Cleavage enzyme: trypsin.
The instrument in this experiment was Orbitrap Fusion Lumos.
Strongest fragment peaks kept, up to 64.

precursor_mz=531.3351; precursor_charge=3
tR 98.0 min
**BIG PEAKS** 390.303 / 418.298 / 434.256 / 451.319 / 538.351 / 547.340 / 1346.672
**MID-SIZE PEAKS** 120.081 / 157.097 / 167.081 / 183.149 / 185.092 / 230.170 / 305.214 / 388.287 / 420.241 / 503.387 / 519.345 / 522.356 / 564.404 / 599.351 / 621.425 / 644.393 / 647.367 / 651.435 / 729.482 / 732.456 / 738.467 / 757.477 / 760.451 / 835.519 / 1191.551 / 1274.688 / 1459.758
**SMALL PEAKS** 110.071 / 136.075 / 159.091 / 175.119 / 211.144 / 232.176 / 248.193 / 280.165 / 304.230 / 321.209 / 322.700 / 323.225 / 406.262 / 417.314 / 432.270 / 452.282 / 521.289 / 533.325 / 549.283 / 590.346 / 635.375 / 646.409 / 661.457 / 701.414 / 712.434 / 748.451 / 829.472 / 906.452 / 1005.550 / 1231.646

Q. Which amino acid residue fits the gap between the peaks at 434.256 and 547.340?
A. The spacing comes out at 113.084. That corresponds to leucine or isoleucine (L/I), residue mass 113.084.

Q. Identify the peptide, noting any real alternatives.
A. [TMTpro]-EIPLPSLSK[TMTpro]
Estimated probability: 0.99

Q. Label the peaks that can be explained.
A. y1 = 451.319; y2 = 538.351; y3 = 651.435; y4 = 738.467; y5 = 835.519; b1 = 434.256; b2 = 547.340; b3 = 644.393; b4 = 757.477; a1 = 406.262; a2 = 519.345; a4 = 729.482; intact tag = 305.214

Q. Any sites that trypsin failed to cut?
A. Missed cleavages: none.

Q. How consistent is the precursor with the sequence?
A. theoretical_mz=531.3353; error=-0.5 ppm.